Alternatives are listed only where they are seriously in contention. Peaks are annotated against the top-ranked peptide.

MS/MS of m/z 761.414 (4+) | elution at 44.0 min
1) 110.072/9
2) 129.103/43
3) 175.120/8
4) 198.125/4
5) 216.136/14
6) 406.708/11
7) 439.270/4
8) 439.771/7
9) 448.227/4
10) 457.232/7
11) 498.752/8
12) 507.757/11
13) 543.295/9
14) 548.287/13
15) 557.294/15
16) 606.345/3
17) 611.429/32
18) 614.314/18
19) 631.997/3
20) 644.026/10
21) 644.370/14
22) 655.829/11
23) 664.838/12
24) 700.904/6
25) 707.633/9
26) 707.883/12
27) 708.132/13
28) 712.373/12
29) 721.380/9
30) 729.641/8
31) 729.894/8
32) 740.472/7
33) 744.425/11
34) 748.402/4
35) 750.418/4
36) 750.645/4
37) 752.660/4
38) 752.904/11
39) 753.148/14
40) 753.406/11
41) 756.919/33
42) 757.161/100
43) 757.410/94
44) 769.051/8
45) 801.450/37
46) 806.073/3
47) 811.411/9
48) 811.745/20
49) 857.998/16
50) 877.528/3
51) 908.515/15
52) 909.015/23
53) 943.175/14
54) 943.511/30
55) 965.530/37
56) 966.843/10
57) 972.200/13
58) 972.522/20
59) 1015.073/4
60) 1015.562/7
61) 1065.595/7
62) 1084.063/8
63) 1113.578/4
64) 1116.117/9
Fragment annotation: imm(H) = 110.07, y1 = 175.12, b2-H2O = 198.13, b2 = 216.14, b7²⁺ = 406.71, y7²⁺ = 439.27, b8-H2O²⁺ = 448.23, b8²⁺ = 457.23, b9-H2O²⁺ = 498.75, b9²⁺ = 507.76, b15³⁺ = 548.29, b10²⁺ = 557.29, y5 = 611.43, b11²⁺ = 614.31, y17³⁺ = 644.03, y11²⁺ = 644.37, b12-H2O²⁺ = 655.83, b12²⁺ = 664.84, y12²⁺ = 700.90, y25⁴⁺ = 707.63, y25⁴⁺ 13C = 707.88, y25⁴⁺ 13C2 = 708.13, b13-H2O²⁺ = 712.37, b13²⁺ = 721.38, y6 = 740.47, y13²⁺ = 744.43, precursor-H2O⁴⁺ = 756.92, precursor-NH3⁴⁺ = 757.16, precursor-NH3⁴⁺ 13C = 757.41, y14²⁺ = 801.45, b22³⁺ = 811.41, b22³⁺ 13C = 811.75, y15²⁺ = 858.00, y7 = 877.53, y16²⁺ = 908.52, y16²⁺ 13C = 909.02, y25³⁺ = 943.18, y25³⁺ 13C = 943.51, y17²⁺ = 965.53, y18²⁺ = 1015.07, y19²⁺ = 1065.60, b10 = 1113.58, y20²⁺ = 1116.12
Peptide call: KSPFNHTTTVNTINSIHSSVHEPLLIR
Assignment confidence: 0.99
Calculated mass: 3041.6047 Da | Bond coverage: 15 of 26 | Precursor neutral mass: 3041.627 Da | Order not shown by the fragments: K1-S2, P3-T7, H17-V20, P23-I26

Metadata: Species: Homo sapiens. Fragmented using HCD.